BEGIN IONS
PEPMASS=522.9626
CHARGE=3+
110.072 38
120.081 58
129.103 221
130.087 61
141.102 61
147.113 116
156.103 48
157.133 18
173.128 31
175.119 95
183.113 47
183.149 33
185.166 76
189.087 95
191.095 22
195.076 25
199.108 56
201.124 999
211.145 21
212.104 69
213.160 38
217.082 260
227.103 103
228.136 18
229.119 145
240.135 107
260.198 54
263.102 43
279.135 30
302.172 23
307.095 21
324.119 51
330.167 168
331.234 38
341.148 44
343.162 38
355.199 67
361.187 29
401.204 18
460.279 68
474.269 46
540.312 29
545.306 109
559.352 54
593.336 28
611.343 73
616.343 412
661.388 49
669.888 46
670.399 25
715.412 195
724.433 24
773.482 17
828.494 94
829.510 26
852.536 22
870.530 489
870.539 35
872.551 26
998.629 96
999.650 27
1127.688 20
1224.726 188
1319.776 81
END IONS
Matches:
#1 DINPEKPITVEAIK | very strong
PTMs: none | Elemental formula: C70H119N17O23 | Monoisotopic mass: 1565.8665 Da | Matched intensity: 59% | Bond coverage: 10 of 13 | From protein: Succinate dehydrogenase iron-sulfur subunit (sdhB, A0ABY3YZP7) | Location: 103-116 | Protein's organism: Streptomyces rimosus | Stretches of unproven order: D1-I2, P4-E5, I8-T9
Fragment assignments:
129.103,y1-H2O
130.087,y1-NH3
147.113,y1
183.149,PI-CO internal
199.108,PE-CO internal
201.124,a2
211.145,PI internal
212.104,NP internal
227.103,PE internal
228.136,IN internal
229.119,b2
260.198,y2
330.167,TVE internal
331.234,y3
341.148,NPE internal
343.162,b3
355.199,PEK internal
401.204,TVEA internal
460.279,y4
545.306,b10-H2O++
559.352,y5
611.343,PITVEA internal
669.888,y12++
773.482,y7
870.530,y8
998.629,y9
1224.726,y11

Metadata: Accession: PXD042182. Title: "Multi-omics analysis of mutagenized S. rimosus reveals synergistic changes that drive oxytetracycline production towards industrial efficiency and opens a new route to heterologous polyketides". The biological source of the sample is Streptomyces rimosus subsp. rimosus. Sample conditions: material: cells. Protease for the digest: trypsin. What were the spectra measured on? Q Exactive HF. The peak lists were processed by MaxQuant, which moves fragments of known charge to their 1+ m/z.